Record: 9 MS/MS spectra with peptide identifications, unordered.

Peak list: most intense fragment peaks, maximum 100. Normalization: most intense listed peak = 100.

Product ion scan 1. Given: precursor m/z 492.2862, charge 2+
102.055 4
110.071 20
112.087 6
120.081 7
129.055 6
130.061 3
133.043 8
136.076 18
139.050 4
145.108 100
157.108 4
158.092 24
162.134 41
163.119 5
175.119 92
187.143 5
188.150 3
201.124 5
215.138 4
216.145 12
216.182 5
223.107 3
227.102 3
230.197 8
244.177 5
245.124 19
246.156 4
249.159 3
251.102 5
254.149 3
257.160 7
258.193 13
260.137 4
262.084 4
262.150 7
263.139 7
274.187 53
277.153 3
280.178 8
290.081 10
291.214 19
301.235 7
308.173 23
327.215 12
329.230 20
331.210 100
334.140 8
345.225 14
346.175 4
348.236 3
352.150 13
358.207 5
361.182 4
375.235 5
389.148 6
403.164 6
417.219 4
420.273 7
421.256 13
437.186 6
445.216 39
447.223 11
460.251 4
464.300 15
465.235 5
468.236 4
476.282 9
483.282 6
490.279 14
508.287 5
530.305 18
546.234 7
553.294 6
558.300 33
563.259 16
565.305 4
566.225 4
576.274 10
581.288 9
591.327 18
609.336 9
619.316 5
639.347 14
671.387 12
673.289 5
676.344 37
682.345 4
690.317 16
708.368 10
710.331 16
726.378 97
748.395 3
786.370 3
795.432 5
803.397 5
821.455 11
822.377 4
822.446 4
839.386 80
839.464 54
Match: [iTRAQ4plex]-ISYTISR
Est. probability: 0.85
Other contenders: [iTRAQ4plex]-ISYTLSR - 0.05; [iTRAQ4plex]-LSYTISR - 0.05
Chemical formula: C41[13C]3H74N11[15N]O13
Precursor neutral mass: 982.558 Da
Peak annotations (best match):
mz,ion
112.087,imm. R-NH3
136.076,imm. Y
145.108,cleaved tag
157.108,y1-H2O
158.092,y1-NH3
175.119,y1
230.197,a1
245.124,y2-NH3
258.193,b1
262.150,y2
327.215,b2-H2O
334.140,int. SYT-H2O
345.225,b2
352.150,int. SYT
358.207,y3-NH3
375.235,y3
465.235,int. SYTI
476.282,y4
483.282,p-H2O²⁺
490.279,b3-H2O
508.287,b3
591.327,b4-H2O
609.336,b4
639.347,y5
708.368,y6-H2O
726.378,y6

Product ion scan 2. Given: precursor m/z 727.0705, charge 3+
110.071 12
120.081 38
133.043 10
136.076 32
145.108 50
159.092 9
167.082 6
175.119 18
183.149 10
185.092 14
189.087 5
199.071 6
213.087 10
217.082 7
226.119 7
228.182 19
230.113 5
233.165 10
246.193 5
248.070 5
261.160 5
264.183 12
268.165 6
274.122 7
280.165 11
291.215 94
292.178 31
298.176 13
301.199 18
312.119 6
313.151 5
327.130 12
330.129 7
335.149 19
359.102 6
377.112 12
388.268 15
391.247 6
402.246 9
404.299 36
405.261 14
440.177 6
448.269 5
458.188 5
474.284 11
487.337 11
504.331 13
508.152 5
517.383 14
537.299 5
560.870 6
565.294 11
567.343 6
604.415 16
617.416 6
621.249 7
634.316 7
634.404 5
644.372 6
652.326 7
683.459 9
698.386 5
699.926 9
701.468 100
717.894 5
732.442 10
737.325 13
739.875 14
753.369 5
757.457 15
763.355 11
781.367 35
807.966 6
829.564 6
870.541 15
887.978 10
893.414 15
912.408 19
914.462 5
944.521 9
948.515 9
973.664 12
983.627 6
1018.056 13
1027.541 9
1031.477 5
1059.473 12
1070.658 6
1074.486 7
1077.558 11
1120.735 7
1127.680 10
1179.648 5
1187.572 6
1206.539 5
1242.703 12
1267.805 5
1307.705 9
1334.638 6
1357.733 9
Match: [iTRAQ4plex]-FLC[Carbamidomethyl]SEMFFK[iTRAQ4plex]PSLIK[iTRAQ4plex]
Est. probability: 0.99
Other contenders: nothing close
Chemical formula: C95[13C]9H163N20[15N]3O23S2
Species: Mus musculus
Precursor neutral mass: 2178.190 Da
Peak annotations:
mz,ion
120.081,imm. F
133.043,imm. C(cam)
145.108,cleaved tag
167.082,int. PS-H2O
185.092,int. PS
189.087,int. SE-CO
199.071,int. SE-H2O
217.082,int. SE
248.070,int. C[Carbamidomethyl]S
264.183,a1
274.122,int. LC[Carbamidomethyl]
280.165,int. PSL-H2O
291.215,y1
292.178,b1
298.176,int. PSL
359.102,int. C[Carbamidomethyl]SE-H2O
377.112,int. C[Carbamidomethyl]SE
404.299,y2
405.261,b2
487.337,y6²⁺
508.152,int. C[Carbamidomethyl]SEM
517.383,y3
537.299,a3
560.870,y7²⁺
565.294,b3
567.343,int. FFK[iTRAQ4plex]
604.415,y4
634.316,b4-H2O
634.404,y8²⁺
652.326,b4
683.459,y5-H2O
698.386,int. MFFK[iTRAQ4plex]
699.926,y9²⁺
701.468,y5
739.875,b9²⁺
753.369,a5
763.355,b5-H2O
781.367,b5
807.966,y11²⁺
887.978,y12²⁺
912.408,b6
944.521,y13²⁺
973.664,y6
1031.477,a7
1059.473,b7
1120.735,y7
1206.539,b8
1267.805,y8

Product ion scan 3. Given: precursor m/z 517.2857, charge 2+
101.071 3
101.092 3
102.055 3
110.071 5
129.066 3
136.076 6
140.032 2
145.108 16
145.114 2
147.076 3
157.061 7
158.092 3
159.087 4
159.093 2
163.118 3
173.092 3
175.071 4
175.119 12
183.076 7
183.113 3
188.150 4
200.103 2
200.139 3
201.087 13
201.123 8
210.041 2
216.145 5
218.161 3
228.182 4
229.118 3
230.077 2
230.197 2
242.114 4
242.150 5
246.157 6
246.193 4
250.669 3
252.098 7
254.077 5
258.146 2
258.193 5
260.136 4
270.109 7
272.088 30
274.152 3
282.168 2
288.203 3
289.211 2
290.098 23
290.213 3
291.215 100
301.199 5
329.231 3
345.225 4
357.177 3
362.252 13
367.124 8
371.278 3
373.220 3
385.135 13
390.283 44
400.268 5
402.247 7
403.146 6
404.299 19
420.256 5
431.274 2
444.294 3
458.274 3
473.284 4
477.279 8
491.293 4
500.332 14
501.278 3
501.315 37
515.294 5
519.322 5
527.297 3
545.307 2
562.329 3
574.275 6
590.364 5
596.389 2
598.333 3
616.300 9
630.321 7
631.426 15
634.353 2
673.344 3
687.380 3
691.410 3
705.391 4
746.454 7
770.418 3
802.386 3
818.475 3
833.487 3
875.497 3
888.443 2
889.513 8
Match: [Acetyl]-ASSDIQVK[iTRAQ4plex]
Est. probability: 0.99
Other contenders: nothing close
Chemical formula: C41[13C]3H76N11[15N]O16
Species: Mus musculus
Precursor neutral mass: 1032.557 Da
Peak annotations:
mz,ion
101.071,imm. Q
145.108,cleaved tag
173.092,a2
183.076,b2-H2O
201.087,b2
270.109,b3-H2O
272.088,int. SSD-H2O
290.098,int. SSD
291.215,y1
357.177,int. DIQ
385.135,b4-H2O
390.283,y2
403.146,b4
500.332,y3-H2O
501.315,y3-NH3
631.426,y4
746.454,y5
833.487,y6

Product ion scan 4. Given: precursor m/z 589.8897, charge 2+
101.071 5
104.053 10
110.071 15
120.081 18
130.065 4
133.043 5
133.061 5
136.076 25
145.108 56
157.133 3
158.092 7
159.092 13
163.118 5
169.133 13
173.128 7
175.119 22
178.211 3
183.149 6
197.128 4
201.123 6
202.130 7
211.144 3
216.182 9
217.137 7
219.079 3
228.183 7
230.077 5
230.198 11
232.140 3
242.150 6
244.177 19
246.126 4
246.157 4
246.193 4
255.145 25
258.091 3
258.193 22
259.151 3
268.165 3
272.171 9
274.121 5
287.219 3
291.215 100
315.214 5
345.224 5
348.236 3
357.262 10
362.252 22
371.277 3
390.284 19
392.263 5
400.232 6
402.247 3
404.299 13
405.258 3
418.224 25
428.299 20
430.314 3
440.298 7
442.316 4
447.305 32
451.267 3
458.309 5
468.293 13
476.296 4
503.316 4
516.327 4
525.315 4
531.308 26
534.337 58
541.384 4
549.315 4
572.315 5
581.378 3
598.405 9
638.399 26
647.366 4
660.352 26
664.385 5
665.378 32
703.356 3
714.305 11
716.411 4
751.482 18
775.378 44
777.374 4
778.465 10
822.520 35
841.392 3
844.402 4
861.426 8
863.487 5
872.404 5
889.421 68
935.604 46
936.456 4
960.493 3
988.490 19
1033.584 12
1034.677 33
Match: [iTRAQ4plex]-VIALGLPVPR
Est. probability: 0.99
Other contenders: nothing close
Chemical formula: C53[13C]3H99N14[15N]O12
Species: Mus musculus
Precursor neutral mass: 1177.765 Da
Peak annotations:
mz,ion
145.108,cleaved tag
158.092,y1-NH3
175.119,y1
216.182,a1
242.150,int. ALG
244.177,b1
255.145,y2-NH3
268.165,int. GLP
272.171,y2
357.262,b2
428.299,b3
451.267,y4-NH3
468.293,y4
541.384,b4
581.378,y5
598.405,b5
638.399,y6
751.482,y7
822.520,y8
935.604,y9

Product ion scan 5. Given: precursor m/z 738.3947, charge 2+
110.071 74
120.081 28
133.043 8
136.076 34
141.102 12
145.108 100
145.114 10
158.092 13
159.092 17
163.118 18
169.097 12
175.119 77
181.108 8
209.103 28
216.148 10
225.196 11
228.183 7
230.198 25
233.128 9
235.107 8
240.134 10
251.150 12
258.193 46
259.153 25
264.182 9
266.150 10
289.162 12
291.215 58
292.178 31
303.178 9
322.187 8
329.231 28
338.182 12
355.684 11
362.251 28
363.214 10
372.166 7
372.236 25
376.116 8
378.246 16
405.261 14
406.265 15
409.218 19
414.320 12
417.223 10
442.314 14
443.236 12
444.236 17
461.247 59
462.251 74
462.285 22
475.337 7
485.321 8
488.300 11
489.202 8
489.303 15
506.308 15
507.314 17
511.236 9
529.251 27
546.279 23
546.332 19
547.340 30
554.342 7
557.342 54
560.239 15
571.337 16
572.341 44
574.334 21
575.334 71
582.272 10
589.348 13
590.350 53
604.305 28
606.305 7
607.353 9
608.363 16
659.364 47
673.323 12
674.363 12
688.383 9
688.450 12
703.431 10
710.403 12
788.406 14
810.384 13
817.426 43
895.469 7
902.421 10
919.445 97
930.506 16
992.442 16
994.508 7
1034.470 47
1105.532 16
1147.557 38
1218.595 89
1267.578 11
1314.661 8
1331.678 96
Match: [iTRAQ4plex]-LALDMEIHAYR
Est. probability: 0.99
Other contenders: nothing close
Chemical formula: C63[13C]3H106N17[15N]O18S
Species: Mus musculus
Precursor neutral mass: 1474.775 Da
Peak annotations:
mz,ion
110.071,imm. H
136.076,imm. Y
145.108,cleaved tag
158.092,y1-NH3
175.119,y1
230.198,a1
258.193,b1
322.187,int. IHA
329.231,b2
338.182,y2
372.166,int. HAY
376.116,int. DME
409.218,y3
414.320,a3
442.314,b3
489.202,int. LDME
511.236,int. MEIH
529.251,y4-NH3
546.279,y4
557.342,b4
659.364,y5
688.383,b5
788.406,y6
817.426,b6
902.421,y7-NH3
919.445,y7
930.506,b7
1034.470,y8
1147.557,y9
1218.595,y10

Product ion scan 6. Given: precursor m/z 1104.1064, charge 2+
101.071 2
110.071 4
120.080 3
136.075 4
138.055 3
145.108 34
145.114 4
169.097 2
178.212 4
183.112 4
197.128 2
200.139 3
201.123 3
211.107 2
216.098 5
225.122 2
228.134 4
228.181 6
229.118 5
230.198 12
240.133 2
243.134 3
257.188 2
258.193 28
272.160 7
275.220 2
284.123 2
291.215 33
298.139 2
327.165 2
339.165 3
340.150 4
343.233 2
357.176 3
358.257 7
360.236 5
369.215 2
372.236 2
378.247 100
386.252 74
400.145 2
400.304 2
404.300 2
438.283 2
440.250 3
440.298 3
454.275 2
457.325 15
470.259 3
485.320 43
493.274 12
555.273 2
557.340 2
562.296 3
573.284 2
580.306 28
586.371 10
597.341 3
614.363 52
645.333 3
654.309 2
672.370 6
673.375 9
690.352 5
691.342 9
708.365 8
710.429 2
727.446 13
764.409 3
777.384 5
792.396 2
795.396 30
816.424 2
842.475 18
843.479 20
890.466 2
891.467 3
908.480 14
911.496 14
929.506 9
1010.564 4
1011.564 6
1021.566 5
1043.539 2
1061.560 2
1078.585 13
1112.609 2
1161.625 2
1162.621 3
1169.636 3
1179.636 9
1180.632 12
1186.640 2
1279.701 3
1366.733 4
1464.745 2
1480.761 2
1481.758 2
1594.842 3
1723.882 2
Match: [iTRAQ4plex]-LQVELDSVTGLLSQSDSK[iTRAQ4plex]
Est. probability: 0.99
Other contenders: nothing close
Chemical formula: C89[13C]6H163N23[15N]2O34
Species: Mus musculus
Precursor neutral mass: 2206.198 Da
Peak annotations:
mz,ion
101.071,imm. Q
145.108,cleaved tag
183.112,int. VT-H2O
200.139,int. QV-CO
201.123,int. VT
211.107,int. VE-H2O
216.098,int. SQ
225.122,int. EL-H2O
228.134,int. QV
229.118,int. VE
230.198,a1
243.134,int. EL
258.193,b1
272.160,int. TGL
291.215,y1
339.165,int. QVE-H2O
357.176,int. QVE
358.257,a2
360.236,y2-H2O
378.247,y2
386.252,b2
457.325,a3
470.259,int. QVEL
485.320,b3
493.274,y3
562.296,y4-H2O
580.306,y4
586.371,a4
597.341,b4-NH3
614.363,b4
690.352,y5-H2O
691.342,y5-NH3
708.365,y5
727.446,b5
777.384,y6-H2O
795.396,y6
842.475,b6
890.466,y7-H2O
908.480,y7
929.506,b7
1010.564,b8-H2O
1021.566,y8
1061.560,y9-NH3
1078.585,y9
1161.625,y10-H2O
1162.621,y10-H2O 13C
1179.636,y10
1180.632,y10 13C
1186.640,b10
1480.761,y13
1481.758,y13 13C

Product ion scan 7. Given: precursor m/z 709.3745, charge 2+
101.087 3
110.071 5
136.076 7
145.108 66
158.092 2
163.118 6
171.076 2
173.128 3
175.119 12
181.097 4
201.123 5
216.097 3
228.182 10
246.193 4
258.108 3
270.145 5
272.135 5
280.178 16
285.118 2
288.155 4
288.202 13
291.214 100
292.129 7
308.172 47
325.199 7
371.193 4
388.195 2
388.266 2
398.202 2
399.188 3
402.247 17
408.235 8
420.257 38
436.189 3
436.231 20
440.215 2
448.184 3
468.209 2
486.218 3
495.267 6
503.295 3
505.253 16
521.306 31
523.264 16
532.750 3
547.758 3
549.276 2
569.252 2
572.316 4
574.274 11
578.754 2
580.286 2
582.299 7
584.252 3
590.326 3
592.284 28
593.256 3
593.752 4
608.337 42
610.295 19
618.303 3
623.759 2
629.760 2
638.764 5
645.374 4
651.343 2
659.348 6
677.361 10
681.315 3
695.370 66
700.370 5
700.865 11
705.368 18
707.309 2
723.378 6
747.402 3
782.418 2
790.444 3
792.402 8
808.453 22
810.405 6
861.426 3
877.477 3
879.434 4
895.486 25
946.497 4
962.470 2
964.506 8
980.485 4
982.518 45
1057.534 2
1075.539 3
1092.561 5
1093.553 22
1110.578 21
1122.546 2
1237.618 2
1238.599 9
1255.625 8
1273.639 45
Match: [iTRAQ4plex]-YQSSLSSTEK[iTRAQ4plex]
Est. probability: 0.99
Other contenders: nothing close
Chemical formula: C55[13C]6H100N14[15N]2O22
Species: Mus musculus
Precursor neutral mass: 1416.734 Da
Peak annotations:
mz,ion
136.076,imm. Y
145.108,cleaved tag
173.128,int. SL-CO
201.123,int. SL
216.097,int. QS
270.145,int. SSL-H2O
280.178,a1
288.155,int. SSL
291.214,y1
308.172,b1
402.247,y2-H2O
408.235,a2
420.257,y2
436.231,b2
495.267,a3
503.295,y3-H2O
505.253,b3-H2O
521.306,y3
523.264,b3
582.299,a4
590.326,y4-H2O
592.284,b4-H2O
608.337,y4
610.295,b4
677.361,y5-H2O
695.370,y5
700.370,p-H2O²⁺
700.865,p-NH3²⁺
705.368,b5-H2O
723.378,b5
782.418,a6
790.444,y6-H2O
792.402,b6-H2O
808.453,y6
810.405,b6
877.477,y7-H2O
879.434,b7-H2O
895.486,y7
964.506,y8-H2O
980.485,b8-H2O
982.518,y8
1092.561,y9-H2O
1093.553,y9-NH3
1110.578,y9

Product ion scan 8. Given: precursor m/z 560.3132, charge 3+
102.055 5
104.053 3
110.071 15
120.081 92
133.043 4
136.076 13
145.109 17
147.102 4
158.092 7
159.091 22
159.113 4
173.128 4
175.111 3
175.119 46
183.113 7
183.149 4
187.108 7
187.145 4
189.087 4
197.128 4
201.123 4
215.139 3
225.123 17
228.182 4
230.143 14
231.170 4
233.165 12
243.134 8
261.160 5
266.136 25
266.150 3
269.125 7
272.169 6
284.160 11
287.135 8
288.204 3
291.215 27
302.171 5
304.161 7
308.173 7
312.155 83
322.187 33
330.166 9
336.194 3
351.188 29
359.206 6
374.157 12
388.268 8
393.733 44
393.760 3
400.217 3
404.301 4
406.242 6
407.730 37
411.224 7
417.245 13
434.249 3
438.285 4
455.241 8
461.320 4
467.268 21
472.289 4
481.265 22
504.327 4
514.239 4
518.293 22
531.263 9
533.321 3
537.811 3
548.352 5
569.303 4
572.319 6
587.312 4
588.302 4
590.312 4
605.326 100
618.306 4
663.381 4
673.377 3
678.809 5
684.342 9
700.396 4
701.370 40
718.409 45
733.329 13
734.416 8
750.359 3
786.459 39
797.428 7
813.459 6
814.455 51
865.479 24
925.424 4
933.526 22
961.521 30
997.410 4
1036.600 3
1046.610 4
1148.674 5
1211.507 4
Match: [iTRAQ4plex]-DRDIGLFLSTIER
Est. probability: 0.99
Other contenders: nothing close
Chemical formula: C71[13C]3H123N20[15N]O23
Species: Mus musculus
Precursor neutral mass: 1677.918 Da
Peak annotations:
mz,ion
102.055,imm. E
120.081,imm. F
145.109,cleaved tag
158.092,y1-NH3
173.128,int. LS-CO
175.119,y1
183.113,int. LS-H2O
187.145,int. TI-CO
189.087,int. ST
197.128,int. TI-H2O
201.123,int. LS
215.139,int. TI
225.123,int. IE-H2O
233.165,int. LF-CO
243.134,int. IE
261.160,int. LF
266.136,b3²⁺
284.160,int. LST-H2O
287.135,y2-NH3
302.171,int. LST
304.161,y2
351.188,b5²⁺
400.217,y3-NH3
407.730,b6²⁺
417.245,y3
481.265,b7²⁺
514.239,b3-NH3
518.293,y4
531.263,b3
537.811,b8²⁺
572.319,b9-H2O²⁺
587.312,y5-H2O
588.302,y5-NH3
605.326,y5
673.377,a5
684.342,b5-NH3
700.396,y6-H2O
701.370,b5
718.409,y6
786.459,a6
797.428,b6-NH3
814.455,b6
865.479,y7
933.526,a7
961.521,b7
1148.674,y10

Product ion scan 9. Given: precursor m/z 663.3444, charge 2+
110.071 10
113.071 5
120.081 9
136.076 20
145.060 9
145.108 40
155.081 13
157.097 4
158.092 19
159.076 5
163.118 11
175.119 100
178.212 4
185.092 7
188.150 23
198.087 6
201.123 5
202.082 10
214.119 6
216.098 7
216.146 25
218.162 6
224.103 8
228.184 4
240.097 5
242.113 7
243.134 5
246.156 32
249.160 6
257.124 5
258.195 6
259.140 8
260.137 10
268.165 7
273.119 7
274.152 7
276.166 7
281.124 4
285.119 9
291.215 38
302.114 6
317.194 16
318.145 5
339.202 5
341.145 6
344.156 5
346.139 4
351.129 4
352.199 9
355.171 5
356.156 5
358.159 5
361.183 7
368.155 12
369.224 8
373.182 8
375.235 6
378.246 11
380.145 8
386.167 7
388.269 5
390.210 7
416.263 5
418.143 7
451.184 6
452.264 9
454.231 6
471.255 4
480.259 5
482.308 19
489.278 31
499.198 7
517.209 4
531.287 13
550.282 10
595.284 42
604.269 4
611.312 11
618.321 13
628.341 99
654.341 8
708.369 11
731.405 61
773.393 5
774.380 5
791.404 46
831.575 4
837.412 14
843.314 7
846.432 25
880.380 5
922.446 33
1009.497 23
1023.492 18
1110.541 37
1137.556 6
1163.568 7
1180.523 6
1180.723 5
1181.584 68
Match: [iTRAQ4plex]-ATYDIEVNTR
Est. probability: 0.99
Other contenders: nothing close
Chemical formula: C54[13C]3H92N15[15N]O20
Precursor neutral mass: 1324.674 Da
Peak annotations:
mz,ion
136.076,imm. Y
145.108,cleaved tag
158.092,y1-NH3
175.119,y1
188.150,a1
216.146,b1
259.140,y2-NH3
276.166,y2
317.194,b2
358.159,int. DIE
373.182,y3-NH3
380.145,int. TYD
390.210,y3
452.264,a3
480.259,b3
489.278,y4
595.284,b4
618.321,y5
654.341,p-H2O²⁺
708.369,b5
731.405,y6
837.412,b6
846.432,y7
1009.497,y8
1110.541,y9

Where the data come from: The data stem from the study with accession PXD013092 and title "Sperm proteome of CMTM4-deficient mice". The sample derives from Mus musculus. Conditions of this sample: material: sperm; itraq mix: Cmtm4 knockout and wild type. Digestion was done with trypsin. Instrument: Q Exactive.